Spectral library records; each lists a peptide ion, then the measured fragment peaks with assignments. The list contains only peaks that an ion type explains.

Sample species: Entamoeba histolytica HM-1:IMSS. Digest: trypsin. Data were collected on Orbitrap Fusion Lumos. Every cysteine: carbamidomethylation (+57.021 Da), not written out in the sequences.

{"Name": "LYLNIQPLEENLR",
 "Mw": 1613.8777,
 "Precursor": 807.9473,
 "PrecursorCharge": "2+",
 "peaks": [[175.119,5,"y1"],[183.149,6,"PL-CO internal"],[200.139,10,"LN-CO internal"],[211.144,4,"PL internal"],[228.134,19,"LN internal"],[242.150,3,"IQ internal"],[249.160,33,"a2"],[277.155,34,"b2"],[341.218,9,"LNI internal"],[390.239,8,"b3"],[391.198,9,"YLN internal"],[402.246,4,"y3"],[476.287,5,"a4"],[487.256,3,"b4-NH3"],[504.282,13,"b4"],[531.289,7,"y4"],[589.370,3,"a5"],[617.366,6,"b5"],[660.330,4,"y5"],[728.398,2,"b6-NH3"],[773.416,4,"y6"],[853.443,5,"y7-NH3"],[870.467,100,"y7"],[980.515,8,"y8-H2O"],[981.501,17,"y8-NH3"],[998.526,41,"y8"],[1111.612,21,"y9"],[1208.625,3,"y10-NH3"],[1225.653,24,"y10"],[1338.736,11,"y11"]]}
Confidence: 0.99

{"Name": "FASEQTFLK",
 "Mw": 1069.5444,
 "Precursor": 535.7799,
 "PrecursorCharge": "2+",
 "peaks": [[120.081,100,"imm. F"],[129.102,16,"y1-H2O"],[130.086,11,"y1-NH3"],[147.113,19,"y1"],[191.118,37,"a2"],[219.113,15,"b2"],[260.197,7,"y2"],[310.176,5,"y5-NH3++"],[407.265,5,"y3"],[508.315,6,"y4"],[636.373,5,"y5"],[765.415,5,"y6"],[852.445,31,"y7"],[923.482,14,"y8"]]}
Confidence: 0.99

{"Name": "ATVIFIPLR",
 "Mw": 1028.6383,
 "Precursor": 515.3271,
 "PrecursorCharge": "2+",
 "peaks": [[120.081,10,"imm. F"],[145.097,20,"a2"],[155.081,16,"b2-H2O"],[173.092,24,"b2"],[173.128,9,"TV-CO internal"],[175.119,24,"y1"],[183.149,4,"IP-CO internal"],[185.165,28,"VI-CO internal"],[201.123,6,"TV internal"],[211.144,4,"IP internal"],[213.160,11,"VI internal"],[233.165,9,"IF-CO internal"],[254.150,74,"b3-H2O"],[261.159,10,"IF internal"],[271.176,2,"y2-NH3"],[272.160,11,"b3"],[288.202,2,"y2"],[360.228,5,"VIF internal"],[368.229,26,"y3-NH3"],[385.256,40,"y3"],[481.315,3,"y4-NH3"],[498.340,39,"y4"],[758.491,100,"y6"],[857.559,32,"y7"]]}
Confidence: 0.99